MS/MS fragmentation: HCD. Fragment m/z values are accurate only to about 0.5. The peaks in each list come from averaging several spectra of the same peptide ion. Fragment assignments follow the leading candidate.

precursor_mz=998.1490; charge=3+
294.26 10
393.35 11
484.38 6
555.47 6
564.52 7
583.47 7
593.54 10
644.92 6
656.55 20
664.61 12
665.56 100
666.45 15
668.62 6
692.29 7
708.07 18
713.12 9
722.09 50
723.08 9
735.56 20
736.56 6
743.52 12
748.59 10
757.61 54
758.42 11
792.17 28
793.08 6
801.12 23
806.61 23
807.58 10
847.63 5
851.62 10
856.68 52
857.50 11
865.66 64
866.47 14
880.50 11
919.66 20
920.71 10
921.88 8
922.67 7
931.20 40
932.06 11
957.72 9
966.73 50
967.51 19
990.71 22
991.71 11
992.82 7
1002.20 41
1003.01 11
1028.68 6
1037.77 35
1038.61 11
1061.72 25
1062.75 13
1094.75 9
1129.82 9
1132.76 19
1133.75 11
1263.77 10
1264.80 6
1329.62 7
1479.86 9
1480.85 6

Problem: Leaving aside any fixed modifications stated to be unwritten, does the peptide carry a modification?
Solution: Yes. The peptide carries the following: carbamidomethylation on C6 and carbamidomethylation on C9.

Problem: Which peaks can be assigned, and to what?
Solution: 665.56 = b11^2, 865.66 = b15^2, 757.61 = b13^2, 856.68 = b15-H2O^2, 966.73 = b17^2, 722.09 = b12^2, 1002.20 = b18^2, 931.20 = b16^2, 1037.77 = b19^2, 792.17 = b14-H2O^2, 1061.72 = y11, 806.61 = y8, 801.12 = b14^2 or b23^3, 990.71 = y10, 735.56 = y7, 919.66 = y9, 1132.76 = y12, 1062.75 = y11 isotope, 743.52 = b6, 664.61 = y6, 880.50 = b7, 393.35 = y3, 1133.75 = y12 isotope, 991.71 = y10 isotope, 294.26 = y2, 593.54 = y5, 1263.77 = y13, 920.71 = y9 isotope, 807.58 = y8 isotope, 957.72 = b17-H2O^2, 1479.86 = y15, 1129.82 = b21^2, 583.47 = b5, 692.29 = b19^3, 564.52 = b9^2, 1329.62 = b11, 736.56 = y7 isotope, 668.62 = b18^3, 1264.80 = y13 isotope, 1480.85 = y15 isotope, 555.47 = a5, 644.92 = b17^3, 484.38 = b8^2, 1028.68 = b19-H2O^2

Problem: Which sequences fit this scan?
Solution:
1. RPVTEC[Carbamidomethyl]HSC[Carbamidomethyl]SDLASEMAAALAAASIVFK | 0.99

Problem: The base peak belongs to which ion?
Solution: At m/z 665.56 the ion is b11^2, which denotes the first 11 residues (RPVTECHSCSD), charge 2+.

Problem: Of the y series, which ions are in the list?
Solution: y2, y3, y5, y6, y7, y8, y9, y10, y11, y12, y13 and y15.

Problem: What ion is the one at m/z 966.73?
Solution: m/z 966.73 is b17^2: the first 17 residues (RPVTECHSCSDLASEMA), charge 2+.